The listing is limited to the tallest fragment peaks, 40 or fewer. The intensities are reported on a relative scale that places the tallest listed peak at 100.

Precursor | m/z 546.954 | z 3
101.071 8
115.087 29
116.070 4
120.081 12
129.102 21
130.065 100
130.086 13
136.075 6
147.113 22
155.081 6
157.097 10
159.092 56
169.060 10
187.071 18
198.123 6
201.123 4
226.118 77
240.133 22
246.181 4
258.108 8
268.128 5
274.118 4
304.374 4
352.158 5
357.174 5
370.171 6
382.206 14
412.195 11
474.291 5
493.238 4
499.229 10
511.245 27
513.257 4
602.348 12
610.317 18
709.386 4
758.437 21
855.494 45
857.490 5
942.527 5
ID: EGVPQWSPGVQEVVK, probability 99%
Modifications: none | Theoretical neutral mass: 1637.8413 Da | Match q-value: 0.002 | Measured neutral mass: 1637.840 Da
What each peak is: 147.113 y1 | 246.181 y2 | 474.291 y4 | 602.348 y5 | 758.437 y7 | 855.494 y8 | 942.527 y9 | 187.071 b2 | 511.245 b5 | 129.102 y1-H2O | 130.086 y1-NH3 | 169.060 b2-H2O | 268.128 b3-H2O | 493.238 b5-H2O | 357.174 int VQE | 382.206 int GVPQ | 412.195 int PQW | 499.229 int PQWS | 610.317 int PGVQEV | 101.071 imm Q | 159.092 imm W

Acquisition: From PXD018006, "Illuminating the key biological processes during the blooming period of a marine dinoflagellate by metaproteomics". Taxonomy: Prorocentrum donghaiense. Experimental condition: material: cells (field phytoplankton); setting: coastal sea, dinoflagellate bloom area; extract: tryptic peptides, high-pH reversed-phase fraction. The digesting enzyme was trypsin. The measurements used Q Exactive HF as the mass spectrometer and HCD for fragmentation.